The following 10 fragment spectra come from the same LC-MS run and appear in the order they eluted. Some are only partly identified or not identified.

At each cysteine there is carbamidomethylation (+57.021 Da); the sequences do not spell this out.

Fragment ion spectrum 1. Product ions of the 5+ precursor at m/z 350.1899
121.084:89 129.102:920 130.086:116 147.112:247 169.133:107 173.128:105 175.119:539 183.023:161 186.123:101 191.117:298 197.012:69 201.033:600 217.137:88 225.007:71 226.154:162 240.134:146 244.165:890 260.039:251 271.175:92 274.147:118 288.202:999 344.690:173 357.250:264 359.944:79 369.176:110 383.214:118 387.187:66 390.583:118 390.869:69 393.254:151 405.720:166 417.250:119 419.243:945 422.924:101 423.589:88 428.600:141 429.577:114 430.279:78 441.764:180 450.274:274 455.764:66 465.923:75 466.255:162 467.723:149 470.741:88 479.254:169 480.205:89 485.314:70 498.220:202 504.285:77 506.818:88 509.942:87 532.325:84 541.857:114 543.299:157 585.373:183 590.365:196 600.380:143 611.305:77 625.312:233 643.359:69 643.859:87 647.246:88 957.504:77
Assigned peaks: 175.12 is y1 +R | 383.21 is y3 +AH | 625.31 is y6 +GGQ | 405.72 is y8²⁺ +GK | 957.50 is y9 +F | 479.25 is y9²⁺ | 543.30 is y10²⁺ +K | 643.36 is y12²⁺ +SL | 509.94 is y15³⁺ +GGQ | 470.74 is y9-NH3²⁺ | 191.12 is a2 | 643.86 is y12²⁺ iso1
Likeliest peptide: AFGGQSLKFGKGGQAHR picked at isotope +1, probability 99%
PTMs: none
Molecular formula: C77H120N26O21

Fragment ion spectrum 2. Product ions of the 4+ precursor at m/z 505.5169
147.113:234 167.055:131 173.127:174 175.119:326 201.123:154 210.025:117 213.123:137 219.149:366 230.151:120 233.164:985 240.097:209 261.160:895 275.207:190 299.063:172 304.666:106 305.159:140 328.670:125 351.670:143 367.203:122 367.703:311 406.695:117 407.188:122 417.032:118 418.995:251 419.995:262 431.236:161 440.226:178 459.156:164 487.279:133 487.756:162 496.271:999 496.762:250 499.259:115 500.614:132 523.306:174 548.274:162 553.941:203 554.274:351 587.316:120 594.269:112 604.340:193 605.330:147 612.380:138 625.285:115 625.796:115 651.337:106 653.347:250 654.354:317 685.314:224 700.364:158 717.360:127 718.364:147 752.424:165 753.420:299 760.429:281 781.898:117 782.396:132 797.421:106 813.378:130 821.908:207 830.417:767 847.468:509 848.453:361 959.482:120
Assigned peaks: 147.11 is y1 +K | 275.21 is y2 +K | 604.34 is y5 +NNT | 760.43 is y7 +GV | 847.47 is y8 +S | 554.27 is y10²⁺ +MQ(+0.98) | 781.90 is y14²⁺ | 830.42 is y15²⁺ +P | 553.94 is y15³⁺ | 261.16 is b2 +IF | 587.32 is y5-NH3 | 959.48 is y9-NH3 | 821.91 is y15-NH3²⁺ | 233.16 is a2 | 782.40 is y14²⁺ iso1
Likeliest peptide: IFVPARNNMQ(+0.98)SGVNNTKK, probability 45%; or IFVPARN(+0.98)NMQSGVNNTKK, probability 20%; or IFVPARNN(+0.98)MQSGVNNTKK, probability 15%; or none of these, probability 20%
Localization is not certain.

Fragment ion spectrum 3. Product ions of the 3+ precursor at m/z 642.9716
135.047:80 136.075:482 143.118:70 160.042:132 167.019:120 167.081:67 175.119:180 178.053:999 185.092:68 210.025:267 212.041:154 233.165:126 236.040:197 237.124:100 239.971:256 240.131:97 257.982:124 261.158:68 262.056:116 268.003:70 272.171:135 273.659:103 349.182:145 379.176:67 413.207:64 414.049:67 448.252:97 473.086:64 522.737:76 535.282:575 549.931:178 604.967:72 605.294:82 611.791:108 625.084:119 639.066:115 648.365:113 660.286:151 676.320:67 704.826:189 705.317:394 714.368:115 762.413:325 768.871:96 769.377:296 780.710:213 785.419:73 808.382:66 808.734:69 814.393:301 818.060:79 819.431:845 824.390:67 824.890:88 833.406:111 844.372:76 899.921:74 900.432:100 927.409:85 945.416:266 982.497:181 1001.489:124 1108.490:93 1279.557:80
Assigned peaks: 175.12 is y1 +R | 349.18 is y3 +SS | 448.25 is y4 +V | 535.28 is y5 +S | 648.37 is y6 +L | 762.41 is y8 +GG | 819.43 is y9 +G | 982.50 is y10 +Y | 899.92 is y18²⁺ | 660.29 is b7 | 379.18 is b8²⁺ +P | 844.37 is b9 +S | 945.42 is b10 +T | 1108.49 is b11 +Y | 1279.56 is b14 +GGG | 927.41 is b10-H2O | 824.39 is b18-H2O²⁺ | 136.08 is Imm-Y | 824.89 is b18-H2O²⁺ iso1
Likeliest peptide: AGGSCRAPSTYGGGLSVSSR, probability 99%
PTMs: only the fixed ones
Molecular formula: C77H127N27O29S
Error: -4.4 ppm
Protein match: Keratin, type I cytoskeletal 16 (KRT16, P08779)

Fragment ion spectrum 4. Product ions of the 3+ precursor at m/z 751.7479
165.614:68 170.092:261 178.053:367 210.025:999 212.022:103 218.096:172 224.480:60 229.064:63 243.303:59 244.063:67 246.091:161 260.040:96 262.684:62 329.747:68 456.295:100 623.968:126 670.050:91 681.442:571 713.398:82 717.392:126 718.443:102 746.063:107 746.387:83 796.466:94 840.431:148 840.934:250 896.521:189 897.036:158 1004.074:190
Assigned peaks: 456.30 is y4 | 681.44 is y6 +PK | 796.47 is y7 +D | 718.44 is y13²⁺ | 896.52 is y16²⁺ +EQV | 1004.07 is y18²⁺ +SQ | 713.40 is y19³⁺ +M | 246.09 is b2 +NM | 229.06 is b2-NH3 | 218.10 is a2
Likeliest peptide: NMSQEQVAQKLAKDPKPAIR picked at isotope +1, probability 90%
PTMs: none
Molecular formula: C96H166N30O30S
Protein match: Nondiscriminating glutamyl-tRNA synthetase EARS2, mitochondrial (EARS2, Q5JPH6)

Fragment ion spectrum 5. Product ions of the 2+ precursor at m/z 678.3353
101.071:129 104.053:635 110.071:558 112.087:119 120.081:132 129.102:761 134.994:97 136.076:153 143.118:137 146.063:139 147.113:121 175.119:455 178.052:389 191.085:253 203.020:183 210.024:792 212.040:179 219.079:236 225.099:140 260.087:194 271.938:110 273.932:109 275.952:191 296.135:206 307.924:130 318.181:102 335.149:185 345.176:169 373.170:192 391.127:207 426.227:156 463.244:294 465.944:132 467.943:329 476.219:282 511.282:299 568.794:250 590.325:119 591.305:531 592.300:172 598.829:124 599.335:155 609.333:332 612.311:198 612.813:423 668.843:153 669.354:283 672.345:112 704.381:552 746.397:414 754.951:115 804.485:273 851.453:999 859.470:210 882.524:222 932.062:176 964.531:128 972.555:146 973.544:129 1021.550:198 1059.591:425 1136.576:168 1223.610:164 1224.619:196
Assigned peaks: 175.12 is y1 +R | 335.15 is y2 +C | 463.24 is y3 +K | 591.31 is y4 +Q | 704.38 is y5 +L | 851.45 is y6 +F | 426.23 is y6²⁺ | 964.53 is y7 +L | 1021.55 is y8 +G | 511.28 is y8²⁺ | 1136.58 is y9 +D | 568.79 is y9²⁺ | 1223.61 is y10 +S | 612.31 is y10²⁺ | 219.08 is b2 +MS | 391.13 is b4 +DG | 191.09 is a2 | 260.09 is internal-SDG | 318.18 is internal-GLF | 373.17 is internal-SDGL | 101.07 is Imm-Q | 104.05 is Imm-M | 112.09 is Imm-R-NH3 | 120.08 is Imm-F | 612.81 is y10²⁺ iso1 | 1224.62 is y10 iso1
Likeliest peptide: MSDGLFLQKCR picked at isotope +1, probability 99%
PTMs: only the fixed ones
Molecular formula: C57H95N17O17S2

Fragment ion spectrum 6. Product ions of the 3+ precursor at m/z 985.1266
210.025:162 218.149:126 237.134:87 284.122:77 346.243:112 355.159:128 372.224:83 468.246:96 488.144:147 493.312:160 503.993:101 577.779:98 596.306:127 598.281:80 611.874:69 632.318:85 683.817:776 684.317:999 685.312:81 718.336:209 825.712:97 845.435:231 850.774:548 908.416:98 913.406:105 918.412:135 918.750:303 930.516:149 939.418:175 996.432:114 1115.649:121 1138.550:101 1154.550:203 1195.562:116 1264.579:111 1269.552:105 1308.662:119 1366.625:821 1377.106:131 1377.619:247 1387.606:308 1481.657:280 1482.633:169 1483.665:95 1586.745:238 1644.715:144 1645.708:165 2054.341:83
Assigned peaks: 218.15 is y2 +AK | 346.24 is y3 +K | 493.31 is y4 +F | 1154.55 is y10 | 577.78 is y10²⁺ | 1366.63 is y12 +PD | 683.82 is y12²⁺ | 1481.66 is y13 +D | 1644.72 is y14 +Y | 1377.11 is y25²⁺ | 918.41 is y25³⁺ | 1138.55 is b11 | 1195.56 is b12 +G | 598.28 is b12²⁺ | 1308.66 is b13 +L | 1586.75 is b15 +YD | 284.12 is internal-PEG | 355.16 is internal-PEGA | 468.25 is internal-PEGAL | 488.14 is internal-DPDC | 596.31 is internal-PEGALQ | 684.32 is y12²⁺ iso1 | 918.75 is y25³⁺ iso1 | 1377.62 is y25²⁺ iso1 | 1645.71 is y14 iso1
Likeliest peptide: AKPEGALQNNDGLYDPDCDESGLFKAK picked at isotope +1, probability 90%
PTMs: only the fixed ones
Molecular formula: C126H194N34O46S
Protein match: Epithelial cell adhesion molecule (EPCAM, P16422)

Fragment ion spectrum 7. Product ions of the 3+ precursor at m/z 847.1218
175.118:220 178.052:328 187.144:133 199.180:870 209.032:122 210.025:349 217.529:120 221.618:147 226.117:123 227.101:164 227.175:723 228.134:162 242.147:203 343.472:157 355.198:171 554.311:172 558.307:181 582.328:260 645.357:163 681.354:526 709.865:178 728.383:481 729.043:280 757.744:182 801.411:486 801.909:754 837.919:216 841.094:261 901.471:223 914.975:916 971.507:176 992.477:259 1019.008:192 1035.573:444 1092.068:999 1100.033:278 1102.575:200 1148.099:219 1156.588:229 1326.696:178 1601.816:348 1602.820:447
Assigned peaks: 1601.82 is y14 | 801.41 is y14²⁺ | 914.98 is y17²⁺ +GGI | 971.51 is y18²⁺ +L | 1092.07 is y21²⁺ +PGS | 728.38 is y21³⁺ | 1156.59 is y22²⁺ +E | 227.18 is b2 +LL | 199.18 is a2 | 228.13 is internal-LGG | 355.20 is internal-PGSL | 801.91 is y14²⁺ iso1 | 1602.82 is y14 iso1
Likeliest peptide: LLEPGSLGGIPSPAKSEEQKMIEK picked at isotope +1, probability 60%; or none of these, probability 40%

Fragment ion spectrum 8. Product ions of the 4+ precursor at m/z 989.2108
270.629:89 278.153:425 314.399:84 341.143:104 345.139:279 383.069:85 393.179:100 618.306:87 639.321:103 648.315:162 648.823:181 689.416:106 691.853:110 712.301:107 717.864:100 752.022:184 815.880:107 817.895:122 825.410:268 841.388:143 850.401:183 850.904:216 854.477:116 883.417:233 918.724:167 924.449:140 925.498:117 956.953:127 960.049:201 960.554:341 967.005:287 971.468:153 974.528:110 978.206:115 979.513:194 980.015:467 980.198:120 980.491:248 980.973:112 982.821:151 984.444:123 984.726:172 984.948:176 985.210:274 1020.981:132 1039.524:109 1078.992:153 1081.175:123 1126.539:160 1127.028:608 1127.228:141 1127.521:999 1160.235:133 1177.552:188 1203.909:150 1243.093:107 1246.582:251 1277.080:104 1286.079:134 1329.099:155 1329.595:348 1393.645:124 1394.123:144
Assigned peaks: 278.15 is y2 +MK | 393.18 is y3 +D | 817.90 is y14²⁺ | 883.42 is y15²⁺ +M | 956.95 is y16²⁺ +F | 1020.98 is y17²⁺ +Q | 1127.03 is y19²⁺ +PD | 1177.55 is y20²⁺ +T | 1329.10 is y23²⁺ +SSE | 1126.54 is y29³⁺ | 345.14 is b3 +SQE | 712.30 is b6 +MVH | 924.45 is b8 +LV | 648.32 is b11²⁺ +NKE | 691.85 is b12²⁺ +S | 850.40 is b15²⁺ +SET | 1277.08 is y22-NH3²⁺ | 639.32 is b11-H2O²⁺ | 841.39 is b15-H2O²⁺ | 984.44 is precursor-NH3⁴⁺ | 648.82 is b11²⁺ iso1 | 850.90 is b15²⁺ iso1 | 1127.52 is y19²⁺ iso1 | 1329.60 is y23²⁺ iso1
Likeliest peptide: SQEMVHLVNKESSETPDQFMTADETRNLQNVDMK picked at isotope +2, probability 85%; or none of these, probability 15%
PTMs: none
Molecular formula: C163H263N47O61S3
Protein match: CD44 antigen (CD44, P16070)

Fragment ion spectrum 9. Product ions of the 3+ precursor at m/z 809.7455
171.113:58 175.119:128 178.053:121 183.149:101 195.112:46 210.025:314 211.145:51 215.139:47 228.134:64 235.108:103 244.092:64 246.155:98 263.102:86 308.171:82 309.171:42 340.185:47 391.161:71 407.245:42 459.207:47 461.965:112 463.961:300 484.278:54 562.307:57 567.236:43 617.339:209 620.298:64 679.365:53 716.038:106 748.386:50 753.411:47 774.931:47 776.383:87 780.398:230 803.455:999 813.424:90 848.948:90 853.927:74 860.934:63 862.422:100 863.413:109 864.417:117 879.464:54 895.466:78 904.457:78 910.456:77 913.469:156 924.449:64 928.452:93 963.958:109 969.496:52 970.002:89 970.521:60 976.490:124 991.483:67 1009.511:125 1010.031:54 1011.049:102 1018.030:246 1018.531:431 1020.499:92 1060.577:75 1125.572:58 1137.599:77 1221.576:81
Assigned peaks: 175.12 is y1 +R | 620.30 is y5 | 748.39 is y6 +K | 895.47 is y7 +F | 1009.51 is y8 +N | 1137.60 is y9 +K | 969.50 is y16²⁺ | 1018.03 is y17²⁺ +P | 263.10 is b2 +FD | 391.16 is b3 +Q | 904.46 is y15-NH3²⁺ | 235.11 is a2 | 340.19 is internal-PLE | 970.00 is y16²⁺ iso1 | 1018.53 is y17²⁺ iso1
Likeliest peptide: FDQPLEASTWLKNFKTTNER picked at isotope +2, probability 90%
PTMs: none
Molecular formula: C109H165N29O34

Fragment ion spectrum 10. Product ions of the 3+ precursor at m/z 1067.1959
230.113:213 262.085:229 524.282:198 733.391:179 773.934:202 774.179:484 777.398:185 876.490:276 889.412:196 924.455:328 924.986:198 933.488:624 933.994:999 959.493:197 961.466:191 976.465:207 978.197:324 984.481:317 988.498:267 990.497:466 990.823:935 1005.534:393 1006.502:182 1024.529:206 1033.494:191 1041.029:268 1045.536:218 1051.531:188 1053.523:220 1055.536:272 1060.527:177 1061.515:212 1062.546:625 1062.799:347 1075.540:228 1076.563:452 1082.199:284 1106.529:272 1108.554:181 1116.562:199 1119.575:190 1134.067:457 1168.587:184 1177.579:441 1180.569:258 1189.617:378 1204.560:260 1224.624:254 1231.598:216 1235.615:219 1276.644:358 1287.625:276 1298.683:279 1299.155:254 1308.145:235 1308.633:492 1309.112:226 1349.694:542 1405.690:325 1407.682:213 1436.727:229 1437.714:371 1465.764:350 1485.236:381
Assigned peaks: 876.49 is y9 | 1005.53 is y10 +E | 1076.56 is y11 +A | 1465.76 is y14 +FEI | 733.39 is y14²⁺ | 984.48 is y20²⁺ | 1041.03 is y21²⁺ +L | 1134.07 is y22²⁺ +W | 1308.15 is y25²⁺ +GYQ | 1436.73 is y28²⁺ +GSL | 1485.24 is y29²⁺ +P | 990.50 is y29³⁺ | 230.11 is b3 +SAA | 1231.60 is b12 | 988.50 is y10-NH3 | 1299.16 is y25-H2O²⁺ | 990.82 is y29³⁺ iso1
Likeliest peptide: SAAPGSLGYQWLSDGSGVFEIAEASGVRTGTK picked at isotope +1, probability 90%
PTMs: none
Molecular formula: C140H216N38O48
Protein match: Heat shock protein 75 kDa, mitochondrial (TRAP1, Q12931)

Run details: Species in the dataset: Homo sapiens and Mus musculus. Proteins were subjected to digestion with trypsin. Data were collected on Q Exactive.